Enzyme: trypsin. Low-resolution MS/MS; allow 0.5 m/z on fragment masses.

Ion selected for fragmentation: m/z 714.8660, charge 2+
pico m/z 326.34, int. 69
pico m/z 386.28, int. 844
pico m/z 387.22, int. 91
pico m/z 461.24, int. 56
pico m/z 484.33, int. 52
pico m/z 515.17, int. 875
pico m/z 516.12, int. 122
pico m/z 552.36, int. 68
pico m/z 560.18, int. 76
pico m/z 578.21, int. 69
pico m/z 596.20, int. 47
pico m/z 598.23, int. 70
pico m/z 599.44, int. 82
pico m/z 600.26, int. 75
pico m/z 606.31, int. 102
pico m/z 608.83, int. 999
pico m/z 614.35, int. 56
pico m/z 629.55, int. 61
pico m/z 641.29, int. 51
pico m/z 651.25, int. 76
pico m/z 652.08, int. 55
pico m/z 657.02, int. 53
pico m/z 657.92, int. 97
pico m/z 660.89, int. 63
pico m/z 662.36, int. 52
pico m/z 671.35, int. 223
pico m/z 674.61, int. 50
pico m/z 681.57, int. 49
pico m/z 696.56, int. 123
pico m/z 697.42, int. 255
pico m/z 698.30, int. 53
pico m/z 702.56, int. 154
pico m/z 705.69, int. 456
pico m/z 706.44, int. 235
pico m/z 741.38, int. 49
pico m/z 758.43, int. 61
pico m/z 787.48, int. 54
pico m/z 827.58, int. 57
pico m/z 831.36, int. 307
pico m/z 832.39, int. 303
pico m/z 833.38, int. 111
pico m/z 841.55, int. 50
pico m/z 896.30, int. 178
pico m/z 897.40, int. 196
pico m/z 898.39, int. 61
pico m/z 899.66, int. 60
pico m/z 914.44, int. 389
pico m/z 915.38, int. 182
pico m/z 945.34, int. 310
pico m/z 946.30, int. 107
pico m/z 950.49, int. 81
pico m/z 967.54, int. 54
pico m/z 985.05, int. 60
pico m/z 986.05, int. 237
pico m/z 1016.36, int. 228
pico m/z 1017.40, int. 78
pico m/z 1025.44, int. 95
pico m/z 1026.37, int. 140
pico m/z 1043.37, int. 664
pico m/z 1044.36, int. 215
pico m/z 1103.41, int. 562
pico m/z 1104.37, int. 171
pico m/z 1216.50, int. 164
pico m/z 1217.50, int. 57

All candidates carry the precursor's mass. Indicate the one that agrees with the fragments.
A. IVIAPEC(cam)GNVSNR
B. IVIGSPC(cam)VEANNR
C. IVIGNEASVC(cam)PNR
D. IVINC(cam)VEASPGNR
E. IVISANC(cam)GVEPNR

Option E, IVISANC(cam)GVEPNR. b and y ions matched in the spectrum: 6 for A, 8 for B, 9 for C, 9 for D and 18 for E.

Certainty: secure, 99%
What each peak is:
m/z 608.83: y11++
m/z 515.17: y4+
m/z 386.28: y3+
m/z 1043.37: b10+
m/z 1103.41: y10+
m/z 705.69: prec-H2O++
m/z 914.44: b9+
m/z 945.34: y8+
m/z 831.36: y7+
m/z 1016.36: y9+
m/z 671.35: y6+
m/z 1044.36: b10+ isotope
m/z 897.40: b9-NH3+
m/z 915.38: b9+ isotope
m/z 896.30: b9-H2O+
m/z 1104.37: y10+ isotope
m/z 1216.50: y11+
m/z 1026.37: b10-NH3+
m/z 516.12: y4+ isotope
m/z 946.30: y8+ isotope
m/z 1025.44: b10-H2O+
m/z 387.22: y3+ isotope
m/z 1017.40: y9+ isotope
m/z 598.23: b6+
m/z 552.36: y10++
m/z 758.43: b7+
m/z 898.39: b9-NH3+ isotope
m/z 1217.50: y11+ isotope
m/z 614.35: y5+
m/z 484.33: b5+
m/z 741.38: b7-NH3+
m/z 596.20: y5-H2O+